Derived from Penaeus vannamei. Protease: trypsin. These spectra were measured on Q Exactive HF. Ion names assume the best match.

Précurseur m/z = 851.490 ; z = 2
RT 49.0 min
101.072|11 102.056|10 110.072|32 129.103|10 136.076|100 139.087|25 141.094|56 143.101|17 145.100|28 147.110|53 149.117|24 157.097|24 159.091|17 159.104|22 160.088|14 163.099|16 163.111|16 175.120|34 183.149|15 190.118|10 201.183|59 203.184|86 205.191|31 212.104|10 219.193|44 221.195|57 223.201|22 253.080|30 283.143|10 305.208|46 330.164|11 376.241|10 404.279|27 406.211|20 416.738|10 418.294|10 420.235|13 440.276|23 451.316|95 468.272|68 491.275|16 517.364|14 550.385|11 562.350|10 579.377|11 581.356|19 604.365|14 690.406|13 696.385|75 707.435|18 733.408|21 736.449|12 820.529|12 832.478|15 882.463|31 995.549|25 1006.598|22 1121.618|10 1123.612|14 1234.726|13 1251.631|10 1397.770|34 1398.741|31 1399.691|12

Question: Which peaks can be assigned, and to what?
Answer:
451.316,y1
579.377,y2
707.435,y3
820.529,y4
1006.598,y5
1121.618,y6
1234.726,y7
468.272,b1
581.356,b2
696.385,b3
882.463,b4
995.549,b5
1123.612,b6
562.350,y2-NH3
690.406,y3-NH3
440.276,a1
101.072,imm(Q)
136.076,imm(Y)
159.091,imm(W)

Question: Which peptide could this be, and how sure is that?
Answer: (itraq8)-YLDWIQQK(itraq8)
Certainty: 99%
Alternative assignments: none found

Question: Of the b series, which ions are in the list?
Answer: b1, b2, b3, b4, b5 and b6.